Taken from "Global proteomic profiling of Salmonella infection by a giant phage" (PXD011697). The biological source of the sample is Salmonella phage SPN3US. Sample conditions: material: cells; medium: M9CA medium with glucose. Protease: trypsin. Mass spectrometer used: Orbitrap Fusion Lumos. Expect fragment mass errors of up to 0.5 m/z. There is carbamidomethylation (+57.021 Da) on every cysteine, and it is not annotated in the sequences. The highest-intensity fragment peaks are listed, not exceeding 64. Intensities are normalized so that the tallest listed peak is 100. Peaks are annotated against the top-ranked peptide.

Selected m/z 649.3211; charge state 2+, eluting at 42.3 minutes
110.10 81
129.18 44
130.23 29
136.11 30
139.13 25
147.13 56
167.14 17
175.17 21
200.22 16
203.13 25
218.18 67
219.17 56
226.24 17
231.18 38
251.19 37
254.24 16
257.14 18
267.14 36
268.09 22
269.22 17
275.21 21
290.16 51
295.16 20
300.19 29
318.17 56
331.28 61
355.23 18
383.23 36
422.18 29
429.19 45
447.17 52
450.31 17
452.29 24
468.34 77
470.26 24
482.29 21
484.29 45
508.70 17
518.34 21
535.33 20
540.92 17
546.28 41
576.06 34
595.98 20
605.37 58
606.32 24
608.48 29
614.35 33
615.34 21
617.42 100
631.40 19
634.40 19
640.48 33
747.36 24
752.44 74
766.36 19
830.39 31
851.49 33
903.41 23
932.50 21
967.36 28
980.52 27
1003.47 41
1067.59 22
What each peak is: 147.13: y1+, 218.18: y2+, 331.28: y3+, 468.34: y4+, 605.37: y5+, 752.44: y6+, 851.49: y7+, 980.52: y8+, 1067.59: y9+, 231.18: b2+, 318.17: b3+, 447.17: b4+, 546.28: b5+, 830.39: b7+, 967.36: b8+, 484.29: b8++, 540.92: b9++, 129.18: y1-H2O+, 200.22: y2-H2O+, 450.31: y4-H2O+, 300.19: b3-H2O+, 429.19: b4-H2O+, 203.13: a2+, 290.16: a3+, 640.48: p-H2O++, 110.10: immonium H, 606.32: y5+ M+1
Best match: [Acetyl]-MGSEVFHHLAK (prob. 85%)
Formula: C58H88N16O16S
Theoretical neutral mass: 1296.6285 Da
Matched intensity: 54%
Bond coverage: 9 of 10
Residues the ladder does not order: M1-G2